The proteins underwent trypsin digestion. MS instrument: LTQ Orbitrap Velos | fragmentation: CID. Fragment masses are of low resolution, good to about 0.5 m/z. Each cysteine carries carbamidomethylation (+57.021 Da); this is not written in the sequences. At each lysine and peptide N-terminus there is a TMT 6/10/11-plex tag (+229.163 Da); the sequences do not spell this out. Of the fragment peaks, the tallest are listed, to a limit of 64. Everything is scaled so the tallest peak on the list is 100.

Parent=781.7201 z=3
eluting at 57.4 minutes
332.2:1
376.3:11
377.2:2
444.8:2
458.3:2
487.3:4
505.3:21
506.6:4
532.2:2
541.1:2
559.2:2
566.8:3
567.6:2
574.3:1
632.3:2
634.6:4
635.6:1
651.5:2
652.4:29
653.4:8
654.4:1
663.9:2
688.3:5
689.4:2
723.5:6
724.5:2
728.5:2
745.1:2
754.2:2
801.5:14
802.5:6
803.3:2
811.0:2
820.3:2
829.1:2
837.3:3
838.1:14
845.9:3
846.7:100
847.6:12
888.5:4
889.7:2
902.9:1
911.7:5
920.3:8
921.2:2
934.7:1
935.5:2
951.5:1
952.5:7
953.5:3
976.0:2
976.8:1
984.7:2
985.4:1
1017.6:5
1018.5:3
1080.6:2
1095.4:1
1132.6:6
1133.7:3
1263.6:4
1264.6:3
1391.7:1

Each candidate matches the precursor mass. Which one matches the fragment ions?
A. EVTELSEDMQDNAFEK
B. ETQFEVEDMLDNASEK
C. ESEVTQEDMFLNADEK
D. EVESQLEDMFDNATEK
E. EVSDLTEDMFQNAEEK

A.

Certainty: 99%
Assigned peaks: 376.3 y1, 377.2 y1 iso1, 458.3 b2, 487.3 y2-18, 505.3 y2, 566.8 b8^2, 632.3 b9^2, 652.4 y3, 653.4 y3 iso1, 688.3 b4, 689.4 b4 iso1, 723.5 y4, 724.5 y4 iso1, 801.5 b5, 802.5 b5 iso1, 811.0 b12^2, 846.7 b13^2, 888.5 b6, 889.7 b6 iso1, 935.5 y6-17, 952.5 y6, 953.5 y6 iso1, 1017.6 b7, 1018.5 b7 iso1, 1080.6 y7, 1132.6 b8, 1133.7 b8 iso1, 1263.6 b9, 1264.6 b9 iso1, 1391.7 b10